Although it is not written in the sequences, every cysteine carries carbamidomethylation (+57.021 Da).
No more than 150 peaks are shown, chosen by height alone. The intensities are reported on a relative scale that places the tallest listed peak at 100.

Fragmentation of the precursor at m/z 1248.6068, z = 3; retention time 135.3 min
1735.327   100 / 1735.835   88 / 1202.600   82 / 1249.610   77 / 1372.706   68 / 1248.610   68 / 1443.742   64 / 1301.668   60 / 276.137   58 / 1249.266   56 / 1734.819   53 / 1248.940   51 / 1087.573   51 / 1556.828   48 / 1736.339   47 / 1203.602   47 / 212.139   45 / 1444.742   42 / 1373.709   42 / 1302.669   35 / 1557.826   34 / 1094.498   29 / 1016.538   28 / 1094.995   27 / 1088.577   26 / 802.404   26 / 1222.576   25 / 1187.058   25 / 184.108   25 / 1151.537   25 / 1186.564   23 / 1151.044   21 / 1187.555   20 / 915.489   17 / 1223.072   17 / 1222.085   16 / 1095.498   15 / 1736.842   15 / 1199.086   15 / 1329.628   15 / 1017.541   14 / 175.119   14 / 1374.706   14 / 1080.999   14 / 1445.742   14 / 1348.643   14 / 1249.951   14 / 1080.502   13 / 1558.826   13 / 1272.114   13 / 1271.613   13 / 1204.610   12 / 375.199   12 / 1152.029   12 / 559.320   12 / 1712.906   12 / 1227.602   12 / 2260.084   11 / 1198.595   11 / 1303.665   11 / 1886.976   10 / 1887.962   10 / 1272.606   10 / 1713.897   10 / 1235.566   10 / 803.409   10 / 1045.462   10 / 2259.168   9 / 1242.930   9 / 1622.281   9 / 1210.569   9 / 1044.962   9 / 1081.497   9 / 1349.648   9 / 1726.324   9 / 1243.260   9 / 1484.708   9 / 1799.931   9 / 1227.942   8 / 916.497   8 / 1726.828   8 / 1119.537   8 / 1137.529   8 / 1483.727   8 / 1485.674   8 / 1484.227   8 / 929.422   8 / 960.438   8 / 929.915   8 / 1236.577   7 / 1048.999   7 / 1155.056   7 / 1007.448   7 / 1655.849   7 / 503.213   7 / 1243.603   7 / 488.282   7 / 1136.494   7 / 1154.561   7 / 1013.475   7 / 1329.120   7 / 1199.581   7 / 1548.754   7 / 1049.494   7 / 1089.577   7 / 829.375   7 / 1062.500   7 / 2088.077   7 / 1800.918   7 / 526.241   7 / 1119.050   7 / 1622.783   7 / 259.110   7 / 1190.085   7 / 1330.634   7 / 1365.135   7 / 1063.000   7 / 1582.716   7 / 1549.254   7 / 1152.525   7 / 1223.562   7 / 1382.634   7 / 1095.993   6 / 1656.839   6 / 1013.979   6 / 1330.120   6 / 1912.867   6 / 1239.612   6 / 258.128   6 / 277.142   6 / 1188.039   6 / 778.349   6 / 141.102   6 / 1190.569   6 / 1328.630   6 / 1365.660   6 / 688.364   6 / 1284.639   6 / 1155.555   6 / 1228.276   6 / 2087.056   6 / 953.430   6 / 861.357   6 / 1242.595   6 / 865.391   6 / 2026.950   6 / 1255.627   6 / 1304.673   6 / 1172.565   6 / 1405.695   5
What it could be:
1. M[Oxidation]KPEFESAAEVLHGDAESSGVLAAVDATINEALAER, probability 99%
Chemical formula: C159H255N43O59S
Calculated mass: 3742.7996 Da
Precursor mass error: -0.3 ppm
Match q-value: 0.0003
Organism: Rattus norvegicus
Peak identities: y1 at 175.119; b2-CH4SO at 212.139; b2-H2O at 258.128; b2-NH3 at 259.110; b2 at 276.137; b2+i at 277.142; y3 at 375.199; y4 at 488.282; internal PEFE at 503.213; y5 at 559.320; y6 at 688.364; b6 at 778.349; y7 at 802.404; y7+i at 803.409; b15^2 at 829.375; y8 at 915.489; y8+i at 916.497; b17^2 at 929.422; b9 at 1007.448; y9 at 1016.538; y9+i at 1017.541; b20^2 at 1044.962; b20^2+i at 1045.462; y10 at 1087.573; y10+i at 1088.577; y10+2i at 1089.577; b21^2 at 1094.498; b21^2+i at 1094.995; b21^2+2i at 1095.498; b21^2+3i at 1095.993; b10 at 1136.494; b22^2 at 1151.044; b22^2+i at 1151.537; b22^2+2i at 1152.029; b22^2+3i at 1152.525; b23^2 at 1186.564; b23^2+i at 1187.058; b23^2+2i at 1187.555; y24-NH3^2 at 1190.085; y24^2 at 1198.595; y11 at 1202.600; y11+i at 1203.602; y11+2i at 1204.610; b24^2 at 1222.085; b24^2+i at 1222.576; b24^2+2i at 1223.072; b11 at 1235.566; b11+i at 1236.577; p-H2O^3 at 1242.595; p-H2O^3+i at 1242.930; p-H2O^3+2i at 1243.260; p-H2O^3+3i at 1243.603; p^3 at 1248.610; p^3+i at 1248.940; p^3+2i at 1249.266; p^3+3i at 1249.610; b25^2 at 1271.613; b25^2+i at 1272.114; b25^2+2i at 1272.606; y12-NH3 at 1284.639; y12 at 1301.668; y12+i at 1302.669; y12+2i at 1303.665; y12+3i at 1304.673; b12 at 1348.643; b12+i at 1349.648; y13 at 1372.706; y13+i at 1373.709; y13+2i at 1374.706; y14 at 1443.742; y14+i at 1444.742; y14+2i at 1445.742; y30^2 at 1483.727; y30^2+i at 1484.227; y15 at 1556.828; y15+i at 1557.826; y15+2i at 1558.826; y17 at 1712.906; y17+i at 1713.897; y34^2 at 1734.819; y34^2+i at 1735.327; y34^2+2i at 1735.835; y34^2+3i at 1736.339; y18 at 1799.931; y19 at 1886.976; y21 at 2087.056; y21+i at 2088.077

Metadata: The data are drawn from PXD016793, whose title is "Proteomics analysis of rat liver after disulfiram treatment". Sample origin: Rattus norvegicus. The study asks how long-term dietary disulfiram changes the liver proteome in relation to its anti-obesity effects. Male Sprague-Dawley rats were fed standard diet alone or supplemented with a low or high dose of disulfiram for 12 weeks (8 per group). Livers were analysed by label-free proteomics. Experimental condition: strain: Sprague-Dawley; material: liver; treatment: disulfiram; dose: 100 mg/kg body weight; medium: standard diet; time: 12 weeks. Proteins were proteolysed with trypsin. The measurements used Q Exactive as the mass spectrometer and HCD for fragmentation.